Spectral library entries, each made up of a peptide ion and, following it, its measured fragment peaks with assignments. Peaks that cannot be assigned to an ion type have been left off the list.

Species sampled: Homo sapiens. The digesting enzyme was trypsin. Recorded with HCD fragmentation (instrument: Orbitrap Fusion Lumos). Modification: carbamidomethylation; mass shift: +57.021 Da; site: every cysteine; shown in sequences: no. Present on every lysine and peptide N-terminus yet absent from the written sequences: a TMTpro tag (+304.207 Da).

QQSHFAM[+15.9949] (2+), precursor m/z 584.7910
110.072 -> I=53 immonium H
120.081 -> I=14 immonium F
166.053 -> I=20 y_1
173.092 -> I=5 y_2-64
191.118 -> I=5 FA-28 internal
197.103 -> I=6 SH-28 internal
219.113 -> I=2 FA internal
225.098 -> I=3 SH internal
237.090 -> I=15 y_2
257.140 -> I=5 HF-28 internal
285.135 -> I=7 HF internal
305.215 -> I=3 whole tag
320.161 -> I=2 y_3-64
356.172 -> I=2 HFA internal
372.167 -> I=3 SHF internal
384.159 -> I=7 y_3
384.210 -> I=41 b_4-18(2+)
393.215 -> I=100 b_4(2+)
405.279 -> I=2 a_1
433.274 -> I=19 b_1
443.204 -> I=2 SHFA internal
457.220 -> I=3 y_4-64
457.744 -> I=3 b_5-18(2+)
466.750 -> I=35 b_5(2+)
493.263 -> I=1 b_6-18(2+)
502.268 -> I=19 b_6(2+)
503.208 -> I=1 y_4-18
521.218 -> I=5 y_4
533.338 -> I=4 a_2
544.252 -> I=2 y_5-64
552.792 -> I=12 precursor-64(2+)
561.332 -> I=33 b_2
575.786 -> I=2 precursor-18(2+)
608.250 -> I=3 y_5
620.370 -> I=9 a_3
630.354 -> I=24 b_3-18
631.341 -> I=1 b_3-17
648.364 -> I=90 b_3
672.311 -> I=1 y_6-64
736.308 -> I=1 y_6
757.428 -> I=14 a_4
767.412 -> I=5 b_4-18
785.423 -> I=25 b_4
904.496 -> I=3 a_5
932.491 -> I=3 b_5
ID confidence: high

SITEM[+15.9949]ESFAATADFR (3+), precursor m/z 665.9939
120.081 -> I=30 immonium F
158.092 -> I=2 y_1-17
175.119 -> I=9 y_1
207.113 -> I=9 SF-28 internal
235.107 -> I=3 SF internal
249.090 -> I=3 EM[+15.9949]-28 internal
259.075 -> I=16 EM[+15.9949]-18 internal
277.085 -> I=24 EM[+15.9949] internal
288.119 -> I=3 TAD internal
305.161 -> I=7 y_2-17
305.214 -> I=4 whole tag
322.187 -> I=100 y_2
378.133 -> I=4 TEM[+15.9949] internal
392.247 -> I=18 b_1
420.188 -> I=2 y_3-17
437.214 -> I=4 y_3
477.336 -> I=5 a_2
487.320 -> I=4 b_2-18
491.224 -> I=2 y_4-17
505.331 -> I=35 b_2
508.251 -> I=7 y_4
578.383 -> I=3 a_3
588.368 -> I=18 b_3-18
606.379 -> I=40 b_3
609.299 -> I=22 y_5
662.326 -> I=4 y_6-18
680.336 -> I=46 y_6
707.427 -> I=6 a_4
717.411 -> I=9 b_4-18
733.365 -> I=4 y_7-18
735.421 -> I=74 b_4
751.373 -> I=60 y_7
818.458 -> I=8 b_5-64
880.428 -> I=2 y_8-18
882.456 -> I=15 b_5
898.441 -> I=38 y_8
947.500 -> I=3 b_6-64
967.463 -> I=3 y_9-18
985.473 -> I=28 y_9
1011.499 -> I=7 b_6
1034.531 -> I=2 b_7-64
1080.519 -> I=12 b_7-18
1096.504 -> I=4 y_10-18
1098.530 -> I=6 b_7
1114.515 -> I=12 y_10
ID confidence: high

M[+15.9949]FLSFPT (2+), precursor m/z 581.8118
120.081 -> I=34 immonium F
199.108 -> I=6 y_2-18
217.118 -> I=100 y_2
217.133 -> I=2 FP-28 internal
245.129 -> I=1 FP internal
305.215 -> I=4 whole tag
346.177 -> I=1 y_3-18
364.187 -> I=4 y_3
452.250 -> I=22 b_1
535.320 -> I=8 b_2-64
571.324 -> I=5 a_2
599.318 -> I=30 b_2
648.404 -> I=11 b_3-64
684.407 -> I=4 a_3
712.402 -> I=15 b_3
735.436 -> I=18 b_4-64
771.440 -> I=4 a_4
781.424 -> I=21 b_4-18
799.434 -> I=22 b_4
882.503 -> I=4 b_5-64
918.508 -> I=7 a_5
928.491 -> I=6 b_5-18
946.502 -> I=4 b_5
ID confidence: high